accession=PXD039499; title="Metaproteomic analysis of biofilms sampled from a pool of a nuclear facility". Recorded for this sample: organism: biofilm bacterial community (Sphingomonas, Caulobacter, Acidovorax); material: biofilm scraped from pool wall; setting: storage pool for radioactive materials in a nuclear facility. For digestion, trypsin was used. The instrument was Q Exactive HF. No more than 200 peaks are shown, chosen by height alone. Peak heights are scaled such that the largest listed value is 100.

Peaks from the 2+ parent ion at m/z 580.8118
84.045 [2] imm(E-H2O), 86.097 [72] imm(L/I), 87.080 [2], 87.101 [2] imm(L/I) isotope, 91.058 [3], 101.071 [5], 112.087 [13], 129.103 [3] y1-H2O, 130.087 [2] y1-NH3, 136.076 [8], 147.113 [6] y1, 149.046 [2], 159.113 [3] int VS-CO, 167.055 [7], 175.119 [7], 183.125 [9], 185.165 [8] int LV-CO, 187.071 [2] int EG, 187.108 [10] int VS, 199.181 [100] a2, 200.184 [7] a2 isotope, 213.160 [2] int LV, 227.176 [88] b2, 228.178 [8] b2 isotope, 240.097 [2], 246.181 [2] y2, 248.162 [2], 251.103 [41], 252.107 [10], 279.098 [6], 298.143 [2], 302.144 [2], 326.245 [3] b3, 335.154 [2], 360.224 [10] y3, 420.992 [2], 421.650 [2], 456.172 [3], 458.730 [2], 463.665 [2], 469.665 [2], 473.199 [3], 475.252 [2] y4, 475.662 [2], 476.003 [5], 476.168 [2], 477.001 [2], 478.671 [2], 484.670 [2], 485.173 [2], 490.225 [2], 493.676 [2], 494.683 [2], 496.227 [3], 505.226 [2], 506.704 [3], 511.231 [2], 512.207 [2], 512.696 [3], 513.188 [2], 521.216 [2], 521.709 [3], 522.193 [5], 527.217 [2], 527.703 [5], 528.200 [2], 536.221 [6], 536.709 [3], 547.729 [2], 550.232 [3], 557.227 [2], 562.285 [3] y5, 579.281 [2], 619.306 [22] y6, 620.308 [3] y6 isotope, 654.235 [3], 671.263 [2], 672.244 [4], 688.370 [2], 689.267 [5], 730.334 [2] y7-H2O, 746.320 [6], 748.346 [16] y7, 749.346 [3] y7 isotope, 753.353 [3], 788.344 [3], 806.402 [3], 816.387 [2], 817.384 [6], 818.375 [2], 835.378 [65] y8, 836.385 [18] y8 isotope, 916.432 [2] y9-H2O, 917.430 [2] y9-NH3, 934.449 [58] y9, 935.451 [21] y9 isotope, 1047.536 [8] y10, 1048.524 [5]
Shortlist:
1. ILVSEGSDNVK: 0.99
Modifications: none
Chemical formula: C49H85N13O19
Mass error: +0.5 ppm
Cleavages seen: 10 of 10